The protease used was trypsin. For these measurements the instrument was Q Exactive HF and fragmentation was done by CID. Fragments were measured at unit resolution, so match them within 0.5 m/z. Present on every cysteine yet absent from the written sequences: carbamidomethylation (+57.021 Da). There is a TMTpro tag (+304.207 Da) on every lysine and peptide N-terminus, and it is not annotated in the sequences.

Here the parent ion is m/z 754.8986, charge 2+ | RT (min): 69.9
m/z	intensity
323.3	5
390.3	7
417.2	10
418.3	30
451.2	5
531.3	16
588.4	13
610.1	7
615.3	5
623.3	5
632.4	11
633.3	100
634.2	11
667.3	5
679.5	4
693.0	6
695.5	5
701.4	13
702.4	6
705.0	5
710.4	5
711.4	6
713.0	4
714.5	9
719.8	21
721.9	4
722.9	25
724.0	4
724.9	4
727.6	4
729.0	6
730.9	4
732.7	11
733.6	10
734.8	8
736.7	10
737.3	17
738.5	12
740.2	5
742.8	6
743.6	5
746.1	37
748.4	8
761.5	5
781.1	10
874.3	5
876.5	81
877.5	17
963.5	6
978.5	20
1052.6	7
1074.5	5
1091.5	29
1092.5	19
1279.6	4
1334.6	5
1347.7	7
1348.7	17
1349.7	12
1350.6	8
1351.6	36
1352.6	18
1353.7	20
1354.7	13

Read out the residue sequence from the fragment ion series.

Precursor m/z 754.8986, charge 2+, neutral mass 1507.783 Da.

With water plus a proton (19.018) as the starting point, the y ladder from the C-terminus reads:
y? 417.2: +398.2 = residues not identified by this step
y? 633.3: +216.1 = possibly D + T, or E + S
y? 748.4: +115.1 = D
y? 978.5: +230.1 = possibly D + D, or E + T, or M + V
y? 1091.5: +113.0 = L/I
The whole peptide (MH+) lies 417.3 above the last y ion, matching L/I with the terminal +304.21

b series, read from the N-terminus, beginning at a proton (1.007):
b1 418.3: +417.3 = L/I with the terminal +304.21
b2 531.3: +113.0 = L/I
b3 632.4: +101.1 = T
b4 761.5: +129.1 = E
b5 876.5: +115.0 = D
b6 963.5: +87.0 = S
b? 1334.6: +371.1 = residues not identified by this step
From the last b ion to the whole peptide (MH+ - H2O): 156.2 = R

Between the cleavages of b 963.5 and y 417.2, by the precursor mass: 129.1 = E
Between the cleavages of b 1334.6 and y 417.2, by the precursor mass: 242.0 = possibly E + L/I, or N + Q

The steps fix LLTEDSE<242.0>R, where a mass stands for residues that they leave open. I and L are not distinguished.

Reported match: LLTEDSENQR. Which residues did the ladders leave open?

NQ accounts for the 242.0 gap (calc. 242.102).
Its calculated mass is 1507.780 Da, and the precursor gives 1507.783.

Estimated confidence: near certain, 99%
Assignments: 417.2 (y3), 633.3 (y5), 748.4 (y6), 978.5 (y8), 1091.5 (y9), 418.3 (b1), 531.3 (b2), 632.4 (b3), 761.5 (b4), 876.5 (b5), 963.5 (b6), 1334.6 (b9), 615.3 (y5-H2O), 390.3 (a1), 746.1 (parent-H2O 2+), 634.2 (y5 isotope)